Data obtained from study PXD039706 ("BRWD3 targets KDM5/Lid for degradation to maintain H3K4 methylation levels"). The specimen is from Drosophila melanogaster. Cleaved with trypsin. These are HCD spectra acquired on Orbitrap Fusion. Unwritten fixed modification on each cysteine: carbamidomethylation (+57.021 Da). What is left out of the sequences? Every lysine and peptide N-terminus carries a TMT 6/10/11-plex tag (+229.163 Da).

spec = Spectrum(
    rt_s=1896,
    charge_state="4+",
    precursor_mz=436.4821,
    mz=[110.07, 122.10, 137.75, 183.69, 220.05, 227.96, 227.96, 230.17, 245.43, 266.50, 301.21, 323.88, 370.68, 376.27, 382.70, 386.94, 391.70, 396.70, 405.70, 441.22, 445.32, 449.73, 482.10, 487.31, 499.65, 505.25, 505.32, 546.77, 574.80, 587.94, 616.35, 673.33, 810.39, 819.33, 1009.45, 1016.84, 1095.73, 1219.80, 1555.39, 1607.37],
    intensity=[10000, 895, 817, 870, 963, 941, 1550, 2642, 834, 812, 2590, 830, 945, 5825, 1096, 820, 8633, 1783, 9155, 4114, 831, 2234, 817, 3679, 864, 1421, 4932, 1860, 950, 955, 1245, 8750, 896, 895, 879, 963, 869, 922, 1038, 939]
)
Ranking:
1. AEQDHAQTQEK - near certain, 99%
Elemental formula: C67[13C]8H121N19[15N]2O26; Theoretical neutral mass: 1741.9001 Da; Precursor error: -0.4 ppm; Backbone bonds with an ion: 7 of 10; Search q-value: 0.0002; Observed mass: 1741.899 Da
Peak annotations: {"376.27": "y1", "505.32": "y2", "301.21": "b1", "673.33": "b4", "810.39": "b5", "405.70": "b5++", "441.22": "b6++", "505.25": "b7++", "487.31": "y2-H2O", "616.35": "y3-NH3", "396.70": "b5-H2O++", "546.77": "b8-H2O++", "110.07": "imm(H)", "230.17": "intact tag"}